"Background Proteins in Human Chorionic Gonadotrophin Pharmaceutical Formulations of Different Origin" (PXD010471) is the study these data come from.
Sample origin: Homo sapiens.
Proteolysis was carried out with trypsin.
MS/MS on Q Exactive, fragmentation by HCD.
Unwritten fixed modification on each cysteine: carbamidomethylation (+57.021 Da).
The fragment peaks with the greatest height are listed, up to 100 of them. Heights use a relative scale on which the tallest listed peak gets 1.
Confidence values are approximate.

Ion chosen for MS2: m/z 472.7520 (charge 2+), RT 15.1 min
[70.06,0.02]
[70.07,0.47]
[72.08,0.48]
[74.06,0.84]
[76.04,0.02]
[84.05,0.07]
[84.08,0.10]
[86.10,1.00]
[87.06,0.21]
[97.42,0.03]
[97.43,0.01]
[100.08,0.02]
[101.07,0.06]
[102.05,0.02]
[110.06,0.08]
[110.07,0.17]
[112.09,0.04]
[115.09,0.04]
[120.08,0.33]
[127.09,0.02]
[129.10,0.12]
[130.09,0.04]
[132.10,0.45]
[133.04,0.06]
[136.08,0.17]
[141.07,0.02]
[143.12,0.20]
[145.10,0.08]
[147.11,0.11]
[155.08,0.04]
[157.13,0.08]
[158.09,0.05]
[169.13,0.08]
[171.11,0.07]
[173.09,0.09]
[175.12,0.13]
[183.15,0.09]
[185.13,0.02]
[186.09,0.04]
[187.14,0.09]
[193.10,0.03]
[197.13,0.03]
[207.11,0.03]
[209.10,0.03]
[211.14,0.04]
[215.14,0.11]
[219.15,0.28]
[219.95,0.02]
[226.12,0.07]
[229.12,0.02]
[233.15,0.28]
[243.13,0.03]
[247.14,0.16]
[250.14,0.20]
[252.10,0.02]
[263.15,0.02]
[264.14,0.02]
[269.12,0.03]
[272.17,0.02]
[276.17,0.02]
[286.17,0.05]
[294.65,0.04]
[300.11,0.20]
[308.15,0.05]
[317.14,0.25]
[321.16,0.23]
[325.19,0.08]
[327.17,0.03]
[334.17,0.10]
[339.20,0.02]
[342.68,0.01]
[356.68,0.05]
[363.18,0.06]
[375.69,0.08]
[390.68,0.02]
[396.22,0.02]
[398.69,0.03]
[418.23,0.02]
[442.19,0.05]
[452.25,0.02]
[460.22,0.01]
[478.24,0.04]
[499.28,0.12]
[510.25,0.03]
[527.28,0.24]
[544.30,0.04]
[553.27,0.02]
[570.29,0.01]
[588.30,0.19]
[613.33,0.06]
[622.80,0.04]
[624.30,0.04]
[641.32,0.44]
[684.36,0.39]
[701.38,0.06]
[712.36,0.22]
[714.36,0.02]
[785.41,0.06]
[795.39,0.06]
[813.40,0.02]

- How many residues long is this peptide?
  It has 8 residues.

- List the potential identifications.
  {"CRPINATL": "95%"}

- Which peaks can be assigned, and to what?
  86.10 [imm. L/I]; 74.06 [imm. T]; 70.07 [imm. P]; 132.10 [y1]; 641.32 [b5]; 684.36 [a6]; 233.15 [y2]; 317.14 [b2]; 527.28 [b4]; 321.16 [b5++]; 712.36 [b6]; 87.06 [imm. N]; 300.11 [b2-NH3]; 499.28 [a4]; 215.14 [y2-H2O]; 325.19 [internal PIN]; 613.33 [a5]; 795.39 [b7-H2O]; 785.41 [a7]; 133.04 [a1]; 356.68 [b6++]; 286.17 [y3-H2O]; 624.30 [b5-NH3]; 112.09 [imm. R-NH3]; 398.69 [b7-NH3++]; 510.25 [b4-NH3]; 396.22 [internal PINA]; 813.40 [b7]; 418.23 [y4]; 264.14 [b4++]

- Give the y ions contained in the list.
  y1, y2 and y4.

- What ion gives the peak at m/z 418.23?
  m/z: 418.23 | Ion: y4 | Description: the last 4 residues (NATL), charge 1+

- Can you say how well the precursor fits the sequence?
  Calculated m/z 472.7527 implies an error of -1.6 ppm.